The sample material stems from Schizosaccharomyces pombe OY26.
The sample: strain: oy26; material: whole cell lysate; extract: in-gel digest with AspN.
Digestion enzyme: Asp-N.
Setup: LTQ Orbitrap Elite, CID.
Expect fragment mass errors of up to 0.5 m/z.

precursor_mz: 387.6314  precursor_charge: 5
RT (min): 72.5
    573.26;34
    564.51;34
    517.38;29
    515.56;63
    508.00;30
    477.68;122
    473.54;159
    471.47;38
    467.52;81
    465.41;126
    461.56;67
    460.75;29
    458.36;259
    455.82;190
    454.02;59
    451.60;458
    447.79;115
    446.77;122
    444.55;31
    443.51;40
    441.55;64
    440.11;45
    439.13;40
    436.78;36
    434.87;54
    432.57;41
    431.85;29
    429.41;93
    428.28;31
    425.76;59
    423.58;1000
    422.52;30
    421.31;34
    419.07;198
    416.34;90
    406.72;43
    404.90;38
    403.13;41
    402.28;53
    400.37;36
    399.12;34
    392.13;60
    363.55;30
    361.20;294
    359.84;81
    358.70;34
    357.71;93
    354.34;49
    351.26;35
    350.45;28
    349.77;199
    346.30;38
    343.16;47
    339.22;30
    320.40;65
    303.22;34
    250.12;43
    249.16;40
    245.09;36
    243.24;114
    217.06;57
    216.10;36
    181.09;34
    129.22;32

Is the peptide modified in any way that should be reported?
No modification to report.

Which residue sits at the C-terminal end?
Residue: glycine (G).

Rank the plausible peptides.
DEFIKRMVAKAKTLKVG (prob. 0.99)

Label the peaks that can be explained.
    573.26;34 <?>
    564.51;34 <?>
    517.38;29 <y5>
    515.56;63 <?>
    508.00;30 <?>
    477.68;122 <y13^3>
    473.54;159 <b12^3>
    471.47;38 <?>
    467.52;81 <?>
    465.41;126 <?>
    461.56;67 <?>
    460.75;29 <?>
    458.36;259 <y9^2>
    455.82;190 <?>
    454.02;59 <?>
    451.60;458 <?>
    447.79;115 <?>
    446.77;122 <?>
    444.55;31 <?>
    443.51;40 <?>
    441.55;64 <?>
    440.11;45 <?>
    439.13;40 <?>
    436.78;36 <?>
    434.87;54 <?>
    432.57;41 <?>
    431.85;29 <?>
    429.41;93 <?>
    428.28;31 <?>
    425.76;59 <?>
    423.58;1000 <?>
    422.52;30 <?>
    421.31;34 <?>
    419.07;198 <?>
    416.34;90 <y4>
    406.72;43 <?>
    404.90;38 <?>
    403.13;41 <?>
    402.28;53 <?>
    400.37;36 <?>
    399.12;34 <?>
    392.13;60 <b3>
    363.55;30 <?>
    361.20;294 <?>
    359.84;81 <?>
    358.70;34 <?>
    357.71;93 <?>
    354.34;49 <?>
    351.26;35 <?>
    350.45;28 <?>
    349.77;199 <?>
    346.30;38 <?>
    343.16;47 <?>
    339.22;30 <?>
    320.40;65 <?>
    303.22;34 <y3>
    250.12;43 <?>
    249.16;40 <?>
    245.09;36 <b2>
    243.24;114 <?>
    217.06;57 <?>
    216.10;36 <?>
    181.09;34 <?>
    129.22;32 <?>